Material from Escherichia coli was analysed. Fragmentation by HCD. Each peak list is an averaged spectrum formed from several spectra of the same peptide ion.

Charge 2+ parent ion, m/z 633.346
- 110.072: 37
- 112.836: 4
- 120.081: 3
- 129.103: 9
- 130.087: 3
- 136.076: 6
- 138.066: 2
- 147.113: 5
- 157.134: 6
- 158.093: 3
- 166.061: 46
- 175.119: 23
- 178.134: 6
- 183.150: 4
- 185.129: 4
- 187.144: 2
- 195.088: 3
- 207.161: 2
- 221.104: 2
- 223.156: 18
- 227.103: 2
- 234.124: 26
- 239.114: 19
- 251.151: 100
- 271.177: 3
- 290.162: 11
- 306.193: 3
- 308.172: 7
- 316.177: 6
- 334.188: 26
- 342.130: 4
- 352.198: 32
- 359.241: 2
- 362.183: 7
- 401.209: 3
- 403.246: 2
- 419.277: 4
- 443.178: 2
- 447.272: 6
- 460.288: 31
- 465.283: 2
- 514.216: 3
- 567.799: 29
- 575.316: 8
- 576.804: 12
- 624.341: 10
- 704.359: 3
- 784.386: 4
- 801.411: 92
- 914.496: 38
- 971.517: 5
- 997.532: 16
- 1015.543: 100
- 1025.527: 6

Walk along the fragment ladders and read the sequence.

Neutral mass 1264.677 Da (precursor m/z 633.346, 2+).

y series, read from the C-terminus, starting from water plus a proton (19.018):
y1 175.119: +156.101 = R
y3 359.241: +184.122 = a mass that would fit A + L/I
y4 460.288: +101.047 = T
y5 575.316: +115.028 = D
y6 704.359: +129.043 = E
y7 801.411: +97.052 = P
y8 914.496: +113.085 = L/I
y9 1015.543: +101.047 = T
Beyond the last y ion, up to the whole peptide (MH+): 250.14 = a mass that would fit H + L/I

Here is the b series, read from the N-terminus and starting from a proton (1.007):
b2 251.151: +250.144 = a mass that would fit H + L/I
b3 352.198: +101.047 = T
b4 465.283: +113.085 = L/I

Reading, N- to C-terminus: [250.144 Da]TLPEDT[184.122 Da]R (unresolved stretches are given as masses). Leu and Ile weigh the same, so both are written L.

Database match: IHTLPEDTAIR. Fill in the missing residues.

250.144 Da is IH, whose residues add up to 250.143.
184.122 Da is AI, whose residues add up to 184.121.
The whole peptide comes to 1264.678 Da, against 1264.677 measured.

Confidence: 99%
Matched peaks:
251.151 → b2
1015.543 → y9
801.411 → y7
914.496 → y8
110.072 → H immonium
352.198 → b3
460.288 → y4
567.799 → y10-H2O^2
334.188 → b3-H2O
175.119 → y1
239.114 → int HT
223.156 → a2
997.532 → y9-H2O
576.804 → y10^2
624.341 → precursor-H2O^2
575.316 → y5
447.272 → b4-H2O
157.134 → int AI-CO
784.386 → y7-NH3
342.130 → int PED
185.129 → int AI
514.216 → int PEDTA
401.209 → y7^2
704.359 → y6
158.093 → y1-NH3
271.177 → y2-NH3
465.283 → b4
227.103 → int PE
359.241 → y3
221.104 → int HT-H2O
443.178 → int PEDT